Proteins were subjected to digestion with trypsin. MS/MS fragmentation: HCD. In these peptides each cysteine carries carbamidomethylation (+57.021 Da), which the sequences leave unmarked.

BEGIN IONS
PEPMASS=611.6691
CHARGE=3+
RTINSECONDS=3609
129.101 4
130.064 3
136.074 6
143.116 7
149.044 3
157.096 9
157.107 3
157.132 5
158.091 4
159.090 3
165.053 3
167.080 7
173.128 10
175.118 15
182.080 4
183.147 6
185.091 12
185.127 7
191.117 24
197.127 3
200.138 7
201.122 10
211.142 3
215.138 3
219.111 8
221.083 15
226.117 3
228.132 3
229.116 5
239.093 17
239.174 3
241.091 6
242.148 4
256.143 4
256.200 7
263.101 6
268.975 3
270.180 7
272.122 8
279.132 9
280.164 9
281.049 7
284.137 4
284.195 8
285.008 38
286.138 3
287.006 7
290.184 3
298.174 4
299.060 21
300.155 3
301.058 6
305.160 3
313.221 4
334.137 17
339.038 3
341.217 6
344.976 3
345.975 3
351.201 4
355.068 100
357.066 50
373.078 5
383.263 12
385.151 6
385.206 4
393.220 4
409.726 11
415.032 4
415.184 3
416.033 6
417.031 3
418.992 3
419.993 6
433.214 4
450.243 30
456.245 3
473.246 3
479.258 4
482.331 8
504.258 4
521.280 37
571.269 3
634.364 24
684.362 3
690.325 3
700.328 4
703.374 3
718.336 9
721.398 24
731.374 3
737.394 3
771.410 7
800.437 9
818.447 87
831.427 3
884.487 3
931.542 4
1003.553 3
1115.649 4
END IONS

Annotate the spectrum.
y1 +R 175.118, y3 +AF 393.220, y4 +G 450.243, y5 +A 521.280, y6 +I 634.364, y7 +S 721.398, y8 +P 818.447, y8++ 409.726, y11 +LAL 1115.649, b2 +AF 219.111, b3 +D 334.137, b7 718.336, b8 +L 831.427, y1-H2O 157.107, y1-NH3 158.091, y2-NH3 305.160, y4-NH3 433.214, y5-NH3 504.258, y8-H2O 800.437, b7-H2O 700.328, a2 191.117, int. IAG 242.148, int. GVL 270.180, int. DGV 272.122, int. LPS-H2O 280.164, int. VLA 284.195, int. LDG 286.138, int. LPS 298.174, int. GVLA 341.217, int. LDGV 385.206

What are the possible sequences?
AFDLDGVLALPSIAGAFR 0.99

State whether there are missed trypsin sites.
Count: 0.

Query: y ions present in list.
y1, y3, y4, y5, y6, y7, y8 and y11.

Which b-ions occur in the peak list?
b2, b3, b7 and b8.